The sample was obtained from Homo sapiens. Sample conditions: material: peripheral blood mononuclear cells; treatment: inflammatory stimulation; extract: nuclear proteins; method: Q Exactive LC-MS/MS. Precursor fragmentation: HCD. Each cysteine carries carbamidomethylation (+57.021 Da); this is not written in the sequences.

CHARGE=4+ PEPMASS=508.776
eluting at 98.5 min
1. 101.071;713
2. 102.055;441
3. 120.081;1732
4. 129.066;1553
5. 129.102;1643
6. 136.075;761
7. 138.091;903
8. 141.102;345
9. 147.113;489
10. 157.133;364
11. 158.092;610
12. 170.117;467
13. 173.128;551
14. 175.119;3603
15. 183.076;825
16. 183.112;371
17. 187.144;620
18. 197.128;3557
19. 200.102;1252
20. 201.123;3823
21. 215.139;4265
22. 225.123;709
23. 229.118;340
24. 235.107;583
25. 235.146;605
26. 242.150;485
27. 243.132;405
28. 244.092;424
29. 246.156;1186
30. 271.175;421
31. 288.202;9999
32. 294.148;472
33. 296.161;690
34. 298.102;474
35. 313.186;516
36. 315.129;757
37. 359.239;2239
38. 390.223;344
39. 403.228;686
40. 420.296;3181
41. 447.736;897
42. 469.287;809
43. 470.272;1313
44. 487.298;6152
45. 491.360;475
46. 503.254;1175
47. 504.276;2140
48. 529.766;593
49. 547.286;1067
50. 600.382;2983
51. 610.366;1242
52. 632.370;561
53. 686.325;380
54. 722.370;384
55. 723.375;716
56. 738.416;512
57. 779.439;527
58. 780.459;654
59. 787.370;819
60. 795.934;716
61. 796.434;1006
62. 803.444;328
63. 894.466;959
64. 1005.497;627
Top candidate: (carb)-Q(deam)RLVREIAQDFKTDLR - very likely; or (carb)-QRLVREIAQDFKTDLR at M+1 - long shot
Either deamidation, or the instrument picked a heavier isotope.
Theoretical neutral mass: 2031.0861 Da
Bonds covered: 9 of 15
Order taken from the database: Q1-L3, V4-I7, A8-Q9
Explained peaks for the first candidate:
1. 101.071;713 [Q immonium]
2. 102.055;441 [E immonium]
3. 120.081;1732 [F immonium]
4. 129.066;1553 [?]
5. 129.102;1643 [?]
6. 136.075;761 [?]
7. 138.091;903 [?]
8. 141.102;345 [?]
9. 147.113;489 [?]
10. 157.133;364 [?]
11. 158.092;610 [y1-NH3]
12. 170.117;467 [?]
13. 173.128;551 [?]
14. 175.119;3603 [y1]
15. 183.076;825 [?]
16. 183.112;371 [?]
17. 187.144;620 [?]
18. 197.128;3557 [?]
19. 200.102;1252 [?]
20. 201.123;3823 [?]
21. 215.139;4265 [?]
22. 225.123;709 [?]
23. 229.118;340 [?]
24. 235.107;583 [?]
25. 235.146;605 [?]
26. 242.150;485 [?]
27. 243.132;405 [?]
28. 244.092;424 [?]
29. 246.156;1186 [?]
30. 271.175;421 [y2-NH3]
31. 288.202;9999 [y2]
32. 294.148;472 [?]
33. 296.161;690 [?]
34. 298.102;474 [?]
35. 313.186;516 [int IAQ]
36. 315.129;757 [int AQD]
37. 359.239;2239 [?]
38. 390.223;344 [y6++]
39. 403.228;686 [y3]
40. 420.296;3181 [?]
41. 447.736;897 [y7++]
42. 469.287;809 [?]
43. 470.272;1313 [b7++]
44. 487.298;6152 [?]
45. 491.360;475 [?]
46. 503.254;1175 [y8-NH3++]
47. 504.276;2140 [y4]
48. 529.766;593 [?]
49. 547.286;1067 [y9++]
50. 600.382;2983 [?]
51. 610.366;1242 [?]
52. 632.370;561 [y5]
53. 686.325;380 [?]
54. 722.370;384 [?]
55. 723.375;716 [?]
56. 738.416;512 [?]
57. 779.439;527 [y6]
58. 780.459;654 [?]
59. 787.370;819 [?]
60. 795.934;716 [y13++]
61. 796.434;1006 [y13++ M+1]
62. 803.444;328 [?]
63. 894.466;959 [y7]
64. 1005.497;627 [y8-NH3]